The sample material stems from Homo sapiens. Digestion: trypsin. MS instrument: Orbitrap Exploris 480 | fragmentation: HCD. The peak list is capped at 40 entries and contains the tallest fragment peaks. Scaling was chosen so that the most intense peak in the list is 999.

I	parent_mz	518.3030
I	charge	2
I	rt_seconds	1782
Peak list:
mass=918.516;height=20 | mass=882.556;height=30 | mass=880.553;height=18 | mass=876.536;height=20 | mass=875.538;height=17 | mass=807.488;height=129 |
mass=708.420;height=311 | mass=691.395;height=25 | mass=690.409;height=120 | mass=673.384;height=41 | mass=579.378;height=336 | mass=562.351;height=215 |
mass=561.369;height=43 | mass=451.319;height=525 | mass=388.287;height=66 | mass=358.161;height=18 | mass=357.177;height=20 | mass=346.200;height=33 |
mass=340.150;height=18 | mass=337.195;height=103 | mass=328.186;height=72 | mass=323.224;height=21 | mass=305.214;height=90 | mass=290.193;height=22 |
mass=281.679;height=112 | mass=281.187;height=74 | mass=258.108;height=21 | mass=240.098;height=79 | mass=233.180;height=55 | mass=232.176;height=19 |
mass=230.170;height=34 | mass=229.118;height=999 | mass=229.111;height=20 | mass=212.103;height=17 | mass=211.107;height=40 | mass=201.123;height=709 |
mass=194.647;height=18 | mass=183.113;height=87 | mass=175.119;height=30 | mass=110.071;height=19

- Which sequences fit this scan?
  VEVEAGK[+304.2071] - 0.90

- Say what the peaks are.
  451.32 (y1+), 579.38 (y3+), 708.42 (y4+), 807.49 (y5+), 229.12 (b2+), 328.19 (b3+), 561.37 (y3-H2O+), 562.35 (y3-NH3+), 690.41 (y4-H2O+), 691.40 (y4-NH3+), 346.20 (y4-NH3++), 918.52 (y6-H2O+), 211.11 (b2-H2O+), 201.12 (a2+), 240.10 (int. EAG-H2O), 258.11 (int. EAG), 340.15 (int. EVE-H2O), 357.18 (int. VEAG), 358.16 (int. EVE), 305.21 (tag ion)

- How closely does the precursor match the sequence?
  We calculate m/z 518.3039, so the error is -1.8 ppm.

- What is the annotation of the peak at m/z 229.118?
  m/z 229.118: b2+, the first 2 residues (VE), charge 1+.

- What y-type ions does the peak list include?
  y1, y3, y4 and y5.